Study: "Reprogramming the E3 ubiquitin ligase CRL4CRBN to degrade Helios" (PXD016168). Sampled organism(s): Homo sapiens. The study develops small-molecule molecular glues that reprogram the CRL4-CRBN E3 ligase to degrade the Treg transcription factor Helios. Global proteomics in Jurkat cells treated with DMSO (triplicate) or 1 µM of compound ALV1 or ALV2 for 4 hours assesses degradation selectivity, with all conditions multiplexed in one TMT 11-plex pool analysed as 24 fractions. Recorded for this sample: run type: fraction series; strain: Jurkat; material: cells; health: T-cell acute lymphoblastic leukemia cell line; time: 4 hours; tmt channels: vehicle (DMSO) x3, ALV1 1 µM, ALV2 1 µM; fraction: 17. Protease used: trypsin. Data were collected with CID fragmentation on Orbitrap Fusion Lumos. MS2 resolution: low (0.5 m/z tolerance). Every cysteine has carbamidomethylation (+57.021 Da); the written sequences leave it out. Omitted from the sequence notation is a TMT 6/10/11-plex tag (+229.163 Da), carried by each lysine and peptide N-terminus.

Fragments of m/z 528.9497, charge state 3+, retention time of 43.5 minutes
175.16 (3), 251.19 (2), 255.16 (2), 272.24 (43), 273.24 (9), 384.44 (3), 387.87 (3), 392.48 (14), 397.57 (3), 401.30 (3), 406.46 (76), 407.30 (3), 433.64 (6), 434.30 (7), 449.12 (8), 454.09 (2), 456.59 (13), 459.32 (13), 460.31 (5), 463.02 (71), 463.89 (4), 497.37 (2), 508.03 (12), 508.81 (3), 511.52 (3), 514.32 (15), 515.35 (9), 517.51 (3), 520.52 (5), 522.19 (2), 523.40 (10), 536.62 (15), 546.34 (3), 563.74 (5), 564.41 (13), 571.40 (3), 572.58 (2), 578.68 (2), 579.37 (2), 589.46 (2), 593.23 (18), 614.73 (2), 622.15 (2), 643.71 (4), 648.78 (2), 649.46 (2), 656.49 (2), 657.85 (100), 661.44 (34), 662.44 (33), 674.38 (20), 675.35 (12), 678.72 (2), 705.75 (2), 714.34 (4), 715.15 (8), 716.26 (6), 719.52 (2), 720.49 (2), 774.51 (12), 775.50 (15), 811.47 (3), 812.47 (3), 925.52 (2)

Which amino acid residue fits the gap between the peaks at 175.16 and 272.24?
Spacing 97.08 -> proline (P), residue mass 97.05.

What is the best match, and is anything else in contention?
NDSQHLFIEPR
Est. probability: 99%
Other possibilities: none close

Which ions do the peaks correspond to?
y1 = 175.16, y2-NH3 = 255.16, y2 = 272.24, y6(2+) = 387.87, y3 = 401.30, b5(2+) = 406.46, y7(2+) = 456.59, b2 = 459.32, b2 isotope = 460.31, b6(2+) = 463.02, y4-NH3 = 497.37, y4 = 514.32, y8(2+) = 520.52, precursor-H2O(3+) = 523.40, b7(2+) = 536.62, b3 = 546.34, b8(2+) = 593.23, y5 = 661.44, b4 = 674.38, y6 = 774.51, b5 = 811.47

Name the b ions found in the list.
b2, b3, b4, b5, b6, b7 and b8.

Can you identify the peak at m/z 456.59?
That's y7(2+) at m/z 456.59, in other words the last 7 residues (HLFIEPR), charge 2+.

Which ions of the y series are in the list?
y1, y2, y3, y4, y5, y6, y7 and y8.

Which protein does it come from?
Gem-associated protein 5 (GEMIN5, Q8TEQ6), residues 142 to 152.